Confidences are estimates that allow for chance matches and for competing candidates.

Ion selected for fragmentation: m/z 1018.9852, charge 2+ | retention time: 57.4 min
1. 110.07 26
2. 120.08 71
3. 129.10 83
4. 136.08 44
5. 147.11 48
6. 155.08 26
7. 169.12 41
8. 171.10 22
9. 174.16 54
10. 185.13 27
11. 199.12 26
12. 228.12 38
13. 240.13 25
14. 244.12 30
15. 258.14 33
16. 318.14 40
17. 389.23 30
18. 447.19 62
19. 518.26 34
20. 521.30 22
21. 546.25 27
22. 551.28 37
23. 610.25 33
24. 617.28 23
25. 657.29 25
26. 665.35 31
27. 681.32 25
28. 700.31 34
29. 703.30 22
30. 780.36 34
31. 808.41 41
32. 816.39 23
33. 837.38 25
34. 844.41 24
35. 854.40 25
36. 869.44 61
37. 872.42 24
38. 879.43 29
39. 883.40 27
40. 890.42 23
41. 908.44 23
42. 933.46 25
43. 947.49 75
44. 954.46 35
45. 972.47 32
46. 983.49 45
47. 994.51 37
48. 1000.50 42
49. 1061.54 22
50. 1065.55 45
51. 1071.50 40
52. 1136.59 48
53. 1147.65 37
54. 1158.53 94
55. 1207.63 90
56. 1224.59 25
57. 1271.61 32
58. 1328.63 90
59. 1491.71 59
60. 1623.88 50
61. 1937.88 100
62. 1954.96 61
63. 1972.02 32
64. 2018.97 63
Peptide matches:
* VPGYEYGISSDGFFELEK (probable)
Chemical formula: C95H133N19O31; Calculated monoisotopic mass: 2035.9415 Da; Mass error: +7.0 ppm; Bond coverage: 8 of 17; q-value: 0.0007; Observed mass: 2035.956 Da
Peaks accounted for:
1. 110.07 26 [n/a]
2. 120.08 71 [imm. F]
3. 129.10 83 [y(1)-18]
4. 136.08 44 [imm. Y]
5. 147.11 48 [n/a]
6. 155.08 26 [n/a]
7. 169.12 41 [n/a]
8. 171.10 22 [n/a]
9. 174.16 54 [n/a]
10. 185.13 27 [n/a]
11. 199.12 26 [n/a]
12. 228.12 38 [n/a]
13. 240.13 25 [n/a]
14. 244.12 30 [n/a]
15. 258.14 33 [n/a]
16. 318.14 40 [n/a]
17. 389.23 30 [n/a]
18. 447.19 62 [int(PGYE)]
19. 518.26 34 [a(5)]
20. 521.30 22 [n/a]
21. 546.25 27 [b(5)]
22. 551.28 37 [n/a]
23. 610.25 33 [int(PGYEY)]
24. 617.28 23 [n/a]
25. 657.29 25 [n/a]
26. 665.35 31 [y(5)]
27. 681.32 25 [n/a]
28. 700.31 34 [n/a]
29. 703.30 22 [n/a]
30. 780.36 34 [n/a]
31. 808.41 41 [n/a]
32. 816.39 23 [n/a]
33. 837.38 25 [n/a]
34. 844.41 24 [n/a]
35. 854.40 25 [n/a]
36. 869.44 61 [y(7)]
37. 872.42 24 [n/a]
38. 879.43 29 [b(8)]
39. 883.40 27 [y(15)-18^2+]
40. 890.42 23 [n/a]
41. 908.44 23 [n/a]
42. 933.46 25 [n/a]
43. 947.49 75 [n/a]
44. 954.46 35 [n/a]
45. 972.47 32 [n/a]
46. 983.49 45 [n/a]
47. 994.51 37 [n/a]
48. 1000.50 42 [n/a]
49. 1061.54 22 [n/a]
50. 1065.55 45 [n/a]
51. 1071.50 40 [y(9)]
52. 1136.59 48 [n/a]
53. 1147.65 37 [n/a]
54. 1158.53 94 [y(10)]
55. 1207.63 90 [n/a]
56. 1224.59 25 [n/a]
57. 1271.61 32 [y(11)]
58. 1328.63 90 [y(12)]
59. 1491.71 59 [y(13)]
60. 1623.88 50 [n/a]
61. 1937.88 100 [y(17)]
62. 1954.96 61 [n/a]
63. 1972.02 32 [n/a]
64. 2018.97 63 [n/a]

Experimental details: The protein sample was treated with trypsin for digestion.